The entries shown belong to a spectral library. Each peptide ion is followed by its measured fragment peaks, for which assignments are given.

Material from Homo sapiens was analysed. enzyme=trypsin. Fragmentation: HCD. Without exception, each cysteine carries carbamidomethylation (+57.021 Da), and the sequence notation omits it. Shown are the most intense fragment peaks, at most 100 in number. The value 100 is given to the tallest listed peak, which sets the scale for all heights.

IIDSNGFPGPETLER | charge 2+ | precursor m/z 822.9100
{175.118, 3.4} = y1
{199.180, 11.2} = a2
{227.174, 4.2} = b2
{342.201, 4.3} = b3
{361.148, 2.2}
{374.129, 5.2} = internal DSNG
{378.175, 1.1}
{429.231, 1.5} = b4
{444.247, 2.0}
{449.734, 3.1} = y8^2
{458.165, 1.1}
{476.176, 2.6}
{486.161, 1.2}
{503.186, 1.9}
{504.171, 1.1}
{518.291, 3.1} = y4
{521.198, 2.9}
{589.260, 1.9}
{599.244, 1.1}
{600.296, 2.4} = b6
{616.272, 1.1}
{617.256, 2.6}
{634.280, 3.5}
{702.341, 3.5}
{719.368, 1.0}
{744.384, 4.3} = y6
{801.408, 5.4} = y7
{881.435, 2.9} = y8-NH3
{898.459, 100.0} = y8
{1045.530, 6.2} = y9
{1102.548, 11.8} = y10
{1216.592, 5.6} = y11
{1303.621, 5.4} = y12
{1401.628, 2.5} = y13-NH3
{1418.651, 13.7} = y13
Probability correct: 99%

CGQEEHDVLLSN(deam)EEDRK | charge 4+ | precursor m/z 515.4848
{101.072, 4.4} = immonium Q
{102.002, 5.7}
{102.056, 42.8} = immonium E
{105.034, 15.0}
{106.050, 4.7}
{108.675, 3.8}
{110.072, 18.4} = immonium H
{112.076, 5.9}
{120.082, 100.0}
{127.051, 13.6}
{129.066, 4.8}
{129.103, 24.9} = y1-H2O
{130.050, 5.2}
{130.087, 16.4} = y1-NH3
{133.044, 27.2} = a1
{136.076, 26.2}
{147.114, 32.5} = y1
{152.111, 8.6} = y2^2
{159.078, 6.6}
{159.092, 6.6}
{165.215, 3.6}
{178.487, 3.7}
{185.166, 3.8}
{187.072, 4.4}
{199.181, 6.1}
{201.034, 8.6}
{201.088, 5.0}
{201.124, 4.4}
{203.067, 8.2}
{216.098, 4.7}
{217.083, 5.1}
{218.061, 7.8} = b2
{218.152, 12.7}
{241.082, 7.3}
{258.145, 4.8}
{265.141, 4.1} = y4-H2O^2
{267.150, 61.2}
{272.124, 4.8}
{282.018, 6.5}
{288.029, 6.7}
{289.032, 7.6}
{295.145, 13.6}
{303.215, 22.1} = y2
{316.004, 69.6}
{318.493, 4.5}
{324.427, 5.2}
{329.661, 26.1} = y5-H2O^2
{334.016, 8.6}
{338.667, 4.1} = y5^2
{357.139, 5.1}
{359.174, 4.1}
{387.047, 24.9}
{393.071, 5.2}
{396.183, 15.4} = y6^2
{418.241, 20.9} = y3
{428.649, 20.4} = b7^2
{432.708, 4.4}
{439.699, 35.7} = y7^2
{440.195, 6.8}
{440.710, 6.8}
{446.710, 4.8}
{464.190, 18.9}
{471.871, 4.9}
{478.183, 22.2} = b8^2
{485.910, 8.9} = y12^3
{487.752, 5.1}
{496.237, 18.1} = y8^2
{505.261, 17.9}
{506.249, 6.2}
{506.747, 9.2}
{507.229, 6.6}
{511.237, 6.3}
{511.478, 8.6}
{522.921, 5.1}
{526.209, 14.5} = b9-NH3^2
{534.728, 6.1} = b9^2
{547.286, 30.5} = y4
{552.783, 13.0} = y9^2
{604.200, 4.2} = b5
{608.829, 16.6}
{608.949, 8.9}
{621.952, 5.2}
{625.290, 15.3}
{633.968, 5.3}
{634.308, 17.2}
{648.355, 16.1}
{659.829, 7.1} = y11^2
{676.329, 25.6} = y5
{728.879, 4.9}
{735.354, 71.5}
{750.288, 5.2}
{772.341, 5.2}
{791.352, 24.9} = y6
{878.385, 44.3} = y7
{882.410, 6.9}
{955.359, 7.2} = b8
{991.472, 7.4} = y8
{1068.441, 7.3} = b9
{1572.812, 5.3}
{1758.087, 5.3}
Probability correct: 99%

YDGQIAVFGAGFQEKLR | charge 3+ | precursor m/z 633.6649
{101.072, 18.4} = immonium Q
{102.056, 10.9} = immonium E
{103.055, 4.5}
{110.072, 26.5}
{115.087, 3.2}
{119.050, 7.1}
{120.081, 79.0} = immonium F
{129.066, 7.9} = internal GA
{129.102, 39.8}
{130.065, 5.4}
{130.086, 7.9}
{131.082, 3.6}
{136.076, 100.0} = immonium Y
{141.066, 4.7}
{141.102, 4.1}
{143.118, 16.0} = internal AV-CO
{147.113, 10.1}
{157.134, 11.6} = internal IA-CO
{158.092, 6.1} = y1-NH3
{159.092, 9.6}
{167.081, 3.1}
{169.061, 6.9}
{169.133, 3.1}
{171.113, 4.8} = internal AV
{173.056, 4.4} = internal DG
{173.129, 11.7}
{175.119, 26.9} = y1
{177.103, 6.0} = internal FG-CO
{183.113, 3.9}
{183.149, 3.5}
{185.092, 3.9}
{185.129, 16.0} = internal IA
{186.088, 17.4} = internal GQ
{187.144, 3.5}
{190.082, 3.7}
{195.076, 3.0}
{197.129, 7.1}
{199.181, 3.6}
{201.123, 7.5}
{204.135, 6.3}
{205.097, 10.8} = internal FG
{207.113, 4.7}
{212.103, 3.7}
{214.119, 4.6}
{215.139, 6.0}
{216.098, 3.3}
{219.149, 6.2}
{228.134, 4.4}
{233.093, 16.5}
{235.144, 4.3}
{239.175, 3.0}
{240.098, 3.0}
{240.135, 5.3}
{242.150, 4.4} = internal QI
{243.134, 4.9}
{251.103, 13.4} = a2
{254.150, 4.4}
{257.125, 3.2}
{260.196, 4.7}
{276.134, 4.9} = internal FQ
{279.098, 16.6} = b2
{288.203, 5.2} = y2
{299.170, 7.6} = internal GQI
{301.114, 9.4} = internal DGQ
{305.160, 3.4}
{325.188, 3.2}
{333.158, 3.8} = internal GFQ
{335.134, 4.5}
{336.117, 5.6} = b3
{353.145, 5.9}
{416.301, 7.1} = y3
{464.179, 3.6} = b4
{474.766, 3.4} = y8^2
{503.276, 7.9} = y9^2
{506.259, 6.2}
{515.589, 4.3}
{545.342, 8.2} = y4
{576.812, 9.3} = y10^2
{586.331, 7.7}
{635.295, 3.3}
{673.400, 8.5} = y5
{700.377, 4.1}
{715.855, 3.7}
{764.365, 3.2}
{772.883, 6.3}
{791.388, 5.7}
{792.384, 6.7}
{820.458, 4.5} = y6
{877.488, 18.3} = y7
{948.533, 9.1} = y8
{949.519, 3.1}
{988.506, 4.1}
{1002.512, 3.6}
{1005.549, 34.9} = y9
{1007.542, 4.2}
{1107.563, 3.5}
{1152.618, 26.6} = y10
{1251.694, 5.6} = y11
{1252.675, 3.9}
{1322.712, 6.2} = y12
Probability correct: 99%

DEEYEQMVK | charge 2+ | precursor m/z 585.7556
{102.055, 20.5} = immonium E
{120.081, 14.5}
{124.693, 2.3}
{129.102, 14.4} = y1-H2O
{130.050, 2.5}
{130.086, 15.2} = y1-NH3
{134.927, 2.4}
{136.076, 26.8} = immonium Y
{147.113, 27.9} = y1
{166.053, 18.9}
{171.077, 2.2}
{181.061, 26.5}
{185.057, 3.4}
{185.165, 11.4}
{189.087, 3.9}
{199.072, 17.6}
{217.082, 100.0} = a2
{226.082, 3.0}
{227.068, 2.3} = b2-H2O
{239.633, 2.7}
{240.097, 2.4} = internal EQ-H2O
{241.081, 2.6} = internal EE-H2O
{245.077, 64.2} = b2
{246.181, 9.9} = y2
{247.108, 5.3}
{253.086, 19.6}
{253.108, 2.4}
{258.109, 2.4} = internal EQ
{259.092, 3.2} = internal EE
{260.107, 2.6} = internal QM
{293.114, 3.0} = internal EY
{296.089, 3.2}
{306.143, 2.4}
{356.108, 5.5} = b3-H2O
{374.121, 18.5} = b3
{377.222, 12.7} = y3
{421.171, 11.4} = internal YEQ
{488.254, 9.8} = y4-NH3
{505.279, 11.4} = y4
{513.279, 2.8}
{532.200, 9.8}
{561.914, 5.2}
{579.924, 4.6}
{599.276, 2.8}
{616.311, 4.0} = y5-H2O
{634.326, 20.9} = y5
{642.322, 3.3}
{789.383, 4.9}
{797.388, 48.4} = y6
{908.417, 10.2} = y7-H2O
{918.425, 11.0}
{926.428, 42.9} = y7
{959.458, 14.5}
{1005.490, 2.8}
Probability correct: 99%